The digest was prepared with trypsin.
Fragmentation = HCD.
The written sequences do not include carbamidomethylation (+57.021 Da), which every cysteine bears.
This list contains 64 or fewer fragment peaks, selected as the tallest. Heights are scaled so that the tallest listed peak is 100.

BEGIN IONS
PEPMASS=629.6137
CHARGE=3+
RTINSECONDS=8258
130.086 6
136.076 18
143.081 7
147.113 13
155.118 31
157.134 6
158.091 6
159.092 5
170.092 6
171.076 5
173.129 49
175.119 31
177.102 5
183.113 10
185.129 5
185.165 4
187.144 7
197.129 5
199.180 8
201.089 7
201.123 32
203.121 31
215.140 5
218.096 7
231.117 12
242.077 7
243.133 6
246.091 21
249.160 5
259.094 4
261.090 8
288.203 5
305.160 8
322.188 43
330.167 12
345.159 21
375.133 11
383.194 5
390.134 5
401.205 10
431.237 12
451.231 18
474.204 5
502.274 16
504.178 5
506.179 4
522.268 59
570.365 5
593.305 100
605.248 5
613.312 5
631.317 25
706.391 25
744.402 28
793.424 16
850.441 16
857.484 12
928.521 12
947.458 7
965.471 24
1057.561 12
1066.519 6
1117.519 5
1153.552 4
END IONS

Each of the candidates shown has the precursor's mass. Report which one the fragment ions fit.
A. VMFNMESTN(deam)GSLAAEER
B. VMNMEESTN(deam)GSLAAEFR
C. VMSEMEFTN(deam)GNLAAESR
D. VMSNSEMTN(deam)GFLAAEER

VMNMEESTN(deam)GSLAAEFR (B).

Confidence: 0.99
Peak annotations:
* 143.081 = int. AA
* 157.134 = int. LA-CO
* 158.091 = y1-NH3
* 173.129 = int. SL-CO
* 175.119 = y1
* 183.113 = int. SL-H2O
* 185.129 = int. LA
* 201.089 = int. AE
* 201.123 = int. SL
* 203.121 = a2
* 218.096 = int. MN-CO
* 231.117 = b2
* 246.091 = int. MN
* 259.094 = int. EE
* 261.090 = int. ME
* 305.160 = y2-NH3
* 322.188 = y2
* 345.159 = b3
* 375.133 = int. NME
* 390.134 = int. MEE
* 451.231 = y3
* 504.178 = int. NMEE
* 506.179 = int. MNME
* 522.268 = y4
* 593.305 = y5
* 605.248 = b5
* 706.391 = y6
* 793.424 = y7
* 850.441 = y8
* 947.458 = y9-H2O
* 965.471 = y9
* 1066.519 = y10
* 1153.552 = y11